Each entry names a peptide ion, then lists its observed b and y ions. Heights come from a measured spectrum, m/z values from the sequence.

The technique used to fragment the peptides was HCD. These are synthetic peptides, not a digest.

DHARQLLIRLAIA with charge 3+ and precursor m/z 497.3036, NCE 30
203.139 [0.07] y(2), 240.619 [0.02] b(4)²⁺, 253.093 [0.23] b(2), 304.649 [0.14] b(5)²⁺
324.130 [0.02] b(3), 361.191 [0.19] b(6)²⁺, 417.733 [0.07] b(7)²⁺, 480.231 [0.02] b(4)
543.361 [0.05] y(5), 552.325 [0.04] b(9)²⁺, 583.890 [0.09] y(10)²⁺, 608.290 [0.04] b(5)
608.867 [0.06] b(10)²⁺, 619.409 [0.65] y(11)²⁺, 644.386 [1.00] b(11)²⁺, 656.445 [0.22] y(6)
687.938 [0.05] y(12)²⁺, 700.928 [0.28] b(12)²⁺, 721.374 [0.05] b(6), 769.529 [0.12] y(7)
882.614 [0.02] y(8)

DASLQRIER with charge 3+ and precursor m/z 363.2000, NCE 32
175.119 [0.54] y(1), 187.071 [0.12] b(2), 287.177 [0.07] y(4)²⁺, 304.162 [0.05] y(2)
351.206 [0.23] y(5)²⁺, 407.748 [0.26] y(6)²⁺, 417.246 [0.10] y(3), 451.264 [1.00] y(7)²⁺
486.783 [0.13] y(8)²⁺

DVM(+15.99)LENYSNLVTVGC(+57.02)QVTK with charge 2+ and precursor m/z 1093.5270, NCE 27
147.113 [0.02] y(1), 215.103 [0.04] b(2), 248.160 [0.10] y(2), 347.229 [0.05] y(3)
362.138 [0.44] b(3), 475.222 [0.13] b(4), 475.287 [0.03] y(4), 604.265 [0.15] b(5)
635.318 [0.07] y(5), 692.340 [1.00] y(6), 718.308 [0.06] b(6), 791.408 [0.20] y(7)
881.371 [0.24] b(7), 892.456 [0.80] y(8), 968.403 [0.04] b(8), 986.479 [0.01] y(17)²⁺
991.524 [0.34] y(9), 1082.446 [0.01] b(9), 1104.608 [0.14] y(10), 1195.530 [0.24] b(10)
1218.651 [0.16] y(11), 1294.598 [0.08] b(11), 1305.683 [0.44] y(12), 1395.646 [0.02] b(12)
1468.746 [0.22] y(13), 1494.714 [0.02] b(13), 1582.789 [0.25] y(14), 1711.832 [0.14] y(15)
1824.916 [0.05] y(16)

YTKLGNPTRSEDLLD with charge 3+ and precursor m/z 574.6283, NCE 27
134.045 [0.19] y(1), 247.129 [0.11] y(2), 265.118 [0.03] b(2), 475.240 [0.01] y(4)
506.297 [0.02] b(4), 563.319 [0.01] b(5), 624.323 [0.01] b(11)²⁺, 677.362 [0.01] b(6)
681.836 [0.51] b(12)²⁺, 729.383 [0.11] y(13)²⁺, 738.378 [1.00] b(13)²⁺, 794.920 [0.15] b(14)²⁺